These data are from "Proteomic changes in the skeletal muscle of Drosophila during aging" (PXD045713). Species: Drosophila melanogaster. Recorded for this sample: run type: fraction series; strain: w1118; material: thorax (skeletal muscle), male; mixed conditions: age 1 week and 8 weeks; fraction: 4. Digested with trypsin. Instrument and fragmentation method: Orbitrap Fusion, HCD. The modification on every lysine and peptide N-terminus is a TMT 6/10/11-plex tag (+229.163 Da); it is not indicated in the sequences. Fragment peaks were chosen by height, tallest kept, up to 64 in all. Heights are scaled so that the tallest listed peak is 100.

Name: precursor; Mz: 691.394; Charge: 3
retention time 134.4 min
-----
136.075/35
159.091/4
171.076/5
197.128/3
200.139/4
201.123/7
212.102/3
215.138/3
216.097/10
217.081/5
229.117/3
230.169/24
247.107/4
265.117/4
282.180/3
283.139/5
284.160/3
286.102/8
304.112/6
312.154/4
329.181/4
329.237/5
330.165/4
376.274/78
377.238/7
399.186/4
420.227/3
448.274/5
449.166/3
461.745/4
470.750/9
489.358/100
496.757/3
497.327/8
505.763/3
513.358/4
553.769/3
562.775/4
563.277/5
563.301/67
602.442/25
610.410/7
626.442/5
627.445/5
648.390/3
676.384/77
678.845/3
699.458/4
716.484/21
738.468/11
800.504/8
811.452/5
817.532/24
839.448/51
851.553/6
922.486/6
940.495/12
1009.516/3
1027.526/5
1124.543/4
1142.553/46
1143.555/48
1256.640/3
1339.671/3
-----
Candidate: FADIYTSDITNLLK (almost certain, 99%)
Theoretical neutral mass: 2071.1607 Da | Intensity explained: 85% | Measured neutral mass: 2071.160 Da | Order not fixed by the main ion series: none
Peak labels:
ion	m/z
y1	376.274
y2	489.358
y3	602.442
y4	716.484
y5	817.532
b1	377.238
b2	448.274
b3	563.301
b4	676.384
b5	839.448
b6	940.495
b7	1027.526
b8	1142.553
y4-17	699.458
y5-17	800.504
b6-18	922.486
b7-18	1009.516
b8-18	1124.543
a4	648.390
a5	811.452
IT-18 internal	197.128
DI-28 internal	201.123
IT internal	215.138
TN internal	216.097
DI internal	229.117
YT-18 internal	247.107
YT internal	265.117
TSD-18 internal	286.102
TSD internal	304.112
DIT-18 internal	312.154
ITN internal	329.181
DIT internal	330.165
immonium Y	136.075
intact tag	230.169
b8+i	1143.555